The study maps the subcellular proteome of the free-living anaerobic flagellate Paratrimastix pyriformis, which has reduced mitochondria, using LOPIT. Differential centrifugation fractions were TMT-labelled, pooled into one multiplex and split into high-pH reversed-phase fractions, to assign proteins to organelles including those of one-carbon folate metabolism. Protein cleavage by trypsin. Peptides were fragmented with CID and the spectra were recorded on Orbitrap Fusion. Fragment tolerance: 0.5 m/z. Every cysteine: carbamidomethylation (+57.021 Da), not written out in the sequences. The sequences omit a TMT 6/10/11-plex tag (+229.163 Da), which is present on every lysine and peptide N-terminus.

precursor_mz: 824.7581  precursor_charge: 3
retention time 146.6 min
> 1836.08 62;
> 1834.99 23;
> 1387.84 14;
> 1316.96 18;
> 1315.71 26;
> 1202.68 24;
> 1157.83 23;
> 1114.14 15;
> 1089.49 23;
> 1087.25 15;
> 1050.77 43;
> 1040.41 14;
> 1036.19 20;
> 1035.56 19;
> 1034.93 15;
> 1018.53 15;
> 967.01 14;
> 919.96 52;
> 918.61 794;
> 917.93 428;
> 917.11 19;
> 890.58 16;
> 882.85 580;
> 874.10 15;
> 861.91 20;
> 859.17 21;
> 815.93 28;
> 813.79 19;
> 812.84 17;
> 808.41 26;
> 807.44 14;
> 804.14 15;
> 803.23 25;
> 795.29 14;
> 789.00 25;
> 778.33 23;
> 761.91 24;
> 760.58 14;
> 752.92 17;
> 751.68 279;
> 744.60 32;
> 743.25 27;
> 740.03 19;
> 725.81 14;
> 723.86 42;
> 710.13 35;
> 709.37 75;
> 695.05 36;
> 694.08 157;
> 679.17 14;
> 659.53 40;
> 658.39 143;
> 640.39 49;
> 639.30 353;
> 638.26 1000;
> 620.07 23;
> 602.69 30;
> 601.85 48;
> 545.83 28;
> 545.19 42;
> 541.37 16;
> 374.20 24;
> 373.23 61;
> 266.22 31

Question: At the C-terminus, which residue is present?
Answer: It is arginine (R).

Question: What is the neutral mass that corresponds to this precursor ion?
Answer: It is 2471.252 Da, since (m/z − 1.00728) × 3 gives that value.

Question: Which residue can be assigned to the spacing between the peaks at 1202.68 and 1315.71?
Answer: Measured gap 113.03 versus residue mass 113.08: a match to leucine or isoleucine (L/I).

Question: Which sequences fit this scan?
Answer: NFEAAQQALLADMMAPPAPTR (prob. 0.99)

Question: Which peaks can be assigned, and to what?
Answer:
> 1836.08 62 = ?;
> 1834.99 23 = ?;
> 1387.84 14 = ?;
> 1316.96 18 = ?;
> 1315.71 26 = b(10);
> 1202.68 24 = b(9);
> 1157.83 23 = ?;
> 1114.14 15 = ?;
> 1089.49 23 = b(8);
> 1087.25 15 = ?;
> 1050.77 43 = b(18)(2+);
> 1040.41 14 = ?;
> 1036.19 20 = ?;
> 1035.56 19 = ?;
> 1034.93 15 = ?;
> 1018.53 15 = b(7);
> 967.01 14 = ?;
> 919.96 52 = ?;
> 918.61 794 = ?;
> 917.93 428 = b(15)(2+);
> 917.11 19 = ?;
> 890.58 16 = ?;
> 882.85 580 = b(14)(2+);
> 874.10 15 = ?;
> 861.91 20 = ?;
> 859.17 21 = ?;
> 815.93 28 = ?;
> 813.79 19 = ?;
> 812.84 17 = ?;
> 808.41 26 = ?;
> 807.44 14 = ?;
> 804.14 15 = ?;
> 803.23 25 = ?;
> 795.29 14 = ?;
> 789.00 25 = ?;
> 778.33 23 = ?;
> 761.91 24 = ?;
> 760.58 14 = ?;
> 752.92 17 = ?;
> 751.68 279 = b(12)(2+);
> 744.60 32 = ?;
> 743.25 27 = ?;
> 740.03 19 = ?;
> 725.81 14 = ?;
> 723.86 42 = ?;
> 710.13 35 = ?;
> 709.37 75 = y(7);
> 695.05 36 = ?;
> 694.08 157 = b(11)(2+);
> 679.17 14 = ?;
> 659.53 40 = ?;
> 658.39 143 = b(10)(2+);
> 640.39 49 = ?;
> 639.30 353 = y(6) M+1;
> 638.26 1000 = y(6);
> 620.07 23 = ?;
> 602.69 30 = ?;
> 601.85 48 = ?;
> 545.83 28 = ?;
> 545.19 42 = ?;
> 541.37 16 = ?;
> 374.20 24 = ?;
> 373.23 61 = y(3);
> 266.22 31 = ?

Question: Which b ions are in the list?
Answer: b7, b8, b9, b10, b11, b12, b14, b15 and b18.

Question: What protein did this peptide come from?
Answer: Microtubule-associated protein (PAPYR_2666, A0ABQ8UT06), residues 1715 to 1735.

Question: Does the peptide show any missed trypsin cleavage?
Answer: There are none.